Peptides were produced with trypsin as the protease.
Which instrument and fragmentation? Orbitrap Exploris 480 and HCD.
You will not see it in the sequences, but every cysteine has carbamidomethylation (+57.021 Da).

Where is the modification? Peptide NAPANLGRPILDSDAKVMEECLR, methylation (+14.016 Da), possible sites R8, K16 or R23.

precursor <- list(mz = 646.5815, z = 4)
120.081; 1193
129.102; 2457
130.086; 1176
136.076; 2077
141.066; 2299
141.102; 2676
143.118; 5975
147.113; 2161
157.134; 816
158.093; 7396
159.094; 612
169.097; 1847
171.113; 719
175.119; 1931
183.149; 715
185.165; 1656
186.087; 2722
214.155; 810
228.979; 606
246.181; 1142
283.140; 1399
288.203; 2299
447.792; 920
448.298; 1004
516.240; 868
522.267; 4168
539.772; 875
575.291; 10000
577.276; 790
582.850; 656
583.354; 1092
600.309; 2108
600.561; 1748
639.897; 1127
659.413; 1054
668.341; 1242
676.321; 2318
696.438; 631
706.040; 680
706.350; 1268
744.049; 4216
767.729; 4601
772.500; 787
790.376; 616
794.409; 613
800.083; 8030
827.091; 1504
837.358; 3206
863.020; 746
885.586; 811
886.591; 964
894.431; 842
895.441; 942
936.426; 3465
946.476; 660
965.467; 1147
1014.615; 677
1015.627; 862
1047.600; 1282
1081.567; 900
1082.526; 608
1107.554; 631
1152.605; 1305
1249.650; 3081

The modification sits at K16, so the peptide is NAPANLGRPILDSDAK(me)VMEECLR. The ion evidence from y2+ at 288.203, y6+ at 837.358 and y7+ at 936.426 matches a modified K16 and not a modification on R23. ion(s): y9++ at 575.291, y11++ at 676.321 and y15++ at 895.441 | fits: K16 | does not fit: R8.

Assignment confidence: 90%
Fragment matches: [(575.291, "y9++"), (800.083, "y21+++"), (158.093, "a2+"), (143.118, "internal-LG-CO"), (767.729, "y20+++"), (744.049, "y19+++"), (936.426, "y7+"), (837.358, "y6+"), (186.087, "b2+"), (141.102, "internal-AP-CO"), (676.321, "y11++"), (288.203, "y2+"), (600.309, "y21++++"), (175.119, "y1+"), (169.097, "internal-AP"), (600.561, "y21++++ isotope"), (283.140, "b3+"), (668.341, "y17+++"), (895.441, "y15++"), (539.772, "y8++"), (214.155, "internal-AK(me)"), (577.276, "y4+"), (171.113, "internal-LG"), (706.040, "y18+++"), (790.376, "y13++")]